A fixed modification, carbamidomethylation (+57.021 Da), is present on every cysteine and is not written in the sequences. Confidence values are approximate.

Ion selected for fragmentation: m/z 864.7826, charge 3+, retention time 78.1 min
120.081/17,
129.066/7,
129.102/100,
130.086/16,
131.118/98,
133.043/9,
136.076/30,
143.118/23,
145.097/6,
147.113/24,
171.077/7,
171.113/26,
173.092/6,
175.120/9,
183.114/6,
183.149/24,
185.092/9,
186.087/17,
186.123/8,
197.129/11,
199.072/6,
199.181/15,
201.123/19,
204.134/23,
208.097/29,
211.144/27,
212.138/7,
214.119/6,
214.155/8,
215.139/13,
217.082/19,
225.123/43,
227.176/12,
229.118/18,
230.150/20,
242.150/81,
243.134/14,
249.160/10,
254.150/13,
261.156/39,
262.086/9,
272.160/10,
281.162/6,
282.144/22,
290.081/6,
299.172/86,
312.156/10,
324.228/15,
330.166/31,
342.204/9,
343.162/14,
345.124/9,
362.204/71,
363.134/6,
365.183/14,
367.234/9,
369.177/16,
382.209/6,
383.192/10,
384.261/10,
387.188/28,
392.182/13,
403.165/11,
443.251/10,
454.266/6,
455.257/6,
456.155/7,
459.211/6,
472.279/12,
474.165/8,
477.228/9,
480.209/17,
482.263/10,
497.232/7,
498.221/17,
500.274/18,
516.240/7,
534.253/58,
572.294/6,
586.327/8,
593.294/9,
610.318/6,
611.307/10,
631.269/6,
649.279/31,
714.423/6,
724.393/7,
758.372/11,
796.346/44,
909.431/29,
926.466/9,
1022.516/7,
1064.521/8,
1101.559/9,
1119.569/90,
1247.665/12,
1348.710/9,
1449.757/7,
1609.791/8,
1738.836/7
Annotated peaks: 120.081 immonium F; 129.102 y1-H2O; 130.086 y1-NH3; 133.043 immonium C(cam); 143.118 int(GL-CO); 147.113 y1; 171.113 int(GL); 173.092 y4-NH3++; 183.149 int(PI-CO); 186.087 int(QG); 186.123 y2-H2O; 197.129 int(LT-H2O); 199.072 int(TD-H2O); 199.181 int(IL-CO); 201.123 int(DI-CO); 204.134 y2; 211.144 int(PI); 212.138 int(TK-H2O); 214.155 a2; 215.139 int(LT); 217.082 int(TD); 225.123 b2-NH3; 227.176 int(IL); 229.118 int(DI); 230.150 int(TK); 242.150 b2; 243.134 int(LE); 254.150 int(GLT-H2O); 261.156 y3; 262.086 int(CT); 272.160 int(GLT); 281.162 b3-H2O; 282.144 b3-NH3; 290.081 int(EC); 299.172 b3; 312.156 int(LTD-H2O); 324.228 int(PII); 330.166 int(LTD); 342.204 int(DIL); 345.124 int(CTT-H2O); 362.204 y4; 363.134 int(CTT); 387.188 int(GLTD); 403.165 int(LEC); 443.251 int(LTDI); 477.228 y5; 516.240 y6-H2O; 534.253 y6; 586.327 int(PIIFD); 610.318 b6-H2O; 611.307 b6-NH3; 631.269 y7-H2O; 649.279 y7; 724.393 b7-NH3; 796.346 y8; 909.431 y9; 926.466 y17++; 1022.516 y10; 1101.559 y11-H2O; 1119.569 y11; 1247.665 y12; 1348.710 y13; 1449.757 y14; 1609.791 y15; 1738.836 y16
Suggested sequence: LQGLTDILECTTKPIIFDGDTGGK - confident, 99%
Modified residues: only the fixed ones | Cleavages seen: 19 of 23 | Protein's organism: Treponema denticola | Neutral mass: 2591.326 Da

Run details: The sample originates from Treponema denticola ATCC 35405. For digestion, trypsin was used. Tandem mass spectra were obtained on Q Exactive by means of HCD fragmentation.